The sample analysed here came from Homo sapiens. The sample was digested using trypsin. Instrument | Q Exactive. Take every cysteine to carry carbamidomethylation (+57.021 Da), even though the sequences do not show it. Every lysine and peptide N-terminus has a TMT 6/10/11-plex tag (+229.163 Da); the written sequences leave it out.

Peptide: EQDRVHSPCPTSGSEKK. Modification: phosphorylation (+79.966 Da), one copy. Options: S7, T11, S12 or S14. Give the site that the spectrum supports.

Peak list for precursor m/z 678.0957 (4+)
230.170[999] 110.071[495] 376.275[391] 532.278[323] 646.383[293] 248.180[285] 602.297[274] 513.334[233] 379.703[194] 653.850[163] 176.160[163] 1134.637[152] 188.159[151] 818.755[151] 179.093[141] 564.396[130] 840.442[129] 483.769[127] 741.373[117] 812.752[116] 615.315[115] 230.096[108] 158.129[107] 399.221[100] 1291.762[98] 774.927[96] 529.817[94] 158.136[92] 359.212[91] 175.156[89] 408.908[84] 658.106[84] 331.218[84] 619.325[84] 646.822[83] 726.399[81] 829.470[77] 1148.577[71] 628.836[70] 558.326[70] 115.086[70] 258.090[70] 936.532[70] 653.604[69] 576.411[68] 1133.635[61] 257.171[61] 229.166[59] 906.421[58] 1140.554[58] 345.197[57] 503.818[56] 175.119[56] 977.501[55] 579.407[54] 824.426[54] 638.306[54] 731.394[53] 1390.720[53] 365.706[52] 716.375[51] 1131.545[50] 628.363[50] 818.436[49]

It is S7, and not T11, that fits y8++ at 646.383, y10++ at 774.927 and y8 at 1291.762. Supporting ion data: y8++ at 646.383, y10++ at 774.927 and y8 at 1291.762. Fit: S7, not S12. The ions y8++ at 646.383, y10++ at 774.927 and y8 at 1291.762 fit S7 and not S14. The modification is placed on S7, which gives EQDRVHS(+79.97)PCPTSGSEKK.

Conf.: confident, 99%
Identified fragments: 110.071 (immonium H) | 230.170 (tag ion) | 331.218 (a1) | 359.212 (b1) | 376.275 (y1) | 379.703 (b4++) | 503.818 (y5++) | 532.278 (b7-H3PO4++) | 602.297 (b3) | 646.383 (y8++) | 653.604 (precursor-H3PO4++++) | 653.850 (precursor-H3PO4++++ 13C) | 726.399 (y9++) | 741.373 (b4-NH3) | 774.927 (y10++) | 840.442 (b5-NH3) | 977.501 (b6-NH3) | 1291.762 (y8)